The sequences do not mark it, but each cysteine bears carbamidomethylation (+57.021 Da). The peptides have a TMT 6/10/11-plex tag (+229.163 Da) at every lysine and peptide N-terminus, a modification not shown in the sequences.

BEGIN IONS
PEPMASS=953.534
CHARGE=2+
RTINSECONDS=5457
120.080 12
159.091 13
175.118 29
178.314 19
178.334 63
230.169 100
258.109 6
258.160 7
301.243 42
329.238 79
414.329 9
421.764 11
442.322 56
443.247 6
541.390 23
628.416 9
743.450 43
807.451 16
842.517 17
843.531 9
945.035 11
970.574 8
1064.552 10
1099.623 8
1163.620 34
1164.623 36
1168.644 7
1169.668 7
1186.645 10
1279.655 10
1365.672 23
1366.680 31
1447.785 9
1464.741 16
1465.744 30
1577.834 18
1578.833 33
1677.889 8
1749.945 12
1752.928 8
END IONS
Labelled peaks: imm. F 120.080, imm. W 159.091, y1 175.118, tag ion 230.169, internal-QE 258.109, a1 301.243, b1 329.238, a2 414.329, b2 442.322, b3 541.390, b4 628.416, b5 743.450, y6 807.451, b6 842.517, b7 970.574, y8 1064.552, b8 1099.623, y9 1163.620, y9 M+1 1164.623, b9-H2O 1168.644, b9 1186.645, y11 1365.672, y11 M+1 1366.680, y12 1464.741, y13 1577.834, y13 M+1 1578.833
Shortlist:
1. VIVSDVQESFIWVR (99%)
Elemental formula: C86[13C]4H141N20[15N]O24
Matched intensity: 77%
Protein's organism: Homo sapiens
Measured neutral mass: 1905.053 Da

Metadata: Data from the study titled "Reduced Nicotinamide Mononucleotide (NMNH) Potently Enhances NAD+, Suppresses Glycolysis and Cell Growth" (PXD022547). Sample source (organism): Homo sapiens. The sample: material: cultured cells. The proteins were cleaved with trypsin. MS2 spectra: HCD, acquired on Orbitrap Fusion Lumos.